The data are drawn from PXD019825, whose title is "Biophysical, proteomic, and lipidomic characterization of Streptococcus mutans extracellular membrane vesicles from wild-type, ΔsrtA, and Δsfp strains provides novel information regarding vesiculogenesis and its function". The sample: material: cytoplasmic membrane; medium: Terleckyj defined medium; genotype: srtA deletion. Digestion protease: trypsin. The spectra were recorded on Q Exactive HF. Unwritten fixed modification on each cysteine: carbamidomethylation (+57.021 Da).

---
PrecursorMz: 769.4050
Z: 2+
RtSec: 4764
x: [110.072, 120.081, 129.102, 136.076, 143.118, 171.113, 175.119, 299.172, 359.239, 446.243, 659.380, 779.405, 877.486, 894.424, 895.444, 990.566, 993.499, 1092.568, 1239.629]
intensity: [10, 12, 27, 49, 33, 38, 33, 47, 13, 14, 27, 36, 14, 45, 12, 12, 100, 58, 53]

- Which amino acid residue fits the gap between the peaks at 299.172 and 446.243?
  With a residue mass of 147.068, phenylalanine (F) matches the gap of 147.071.

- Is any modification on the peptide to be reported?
  No, there is none to report.

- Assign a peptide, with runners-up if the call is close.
  AVQFVVDQYEALR
Estimated probability: 0.99

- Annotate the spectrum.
  y8+ = 993.499, y9+ = 1092.568, y10+ = 1239.629, immonium Y = 136.076, b3+ = 299.172, y7+ = 894.424, b2+ = 171.113, y6+ = 779.405, y1+ = 175.119, a2+ = 143.118, b4+ = 446.243, y3+ = 359.239, immonium F = 120.081

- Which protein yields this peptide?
  Bacitracin synthetase 1 BacA (bacA1, Q8DTJ5), residues 2314 to 2326.

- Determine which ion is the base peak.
  mz=993.499; ion=y8+; description=the last 8 residues (VDQYEALR), charge 1+

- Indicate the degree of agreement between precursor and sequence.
  The error is +1.2 ppm relative to the theoretical m/z of 769.4041.

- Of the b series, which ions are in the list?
  b2, b3 and b4.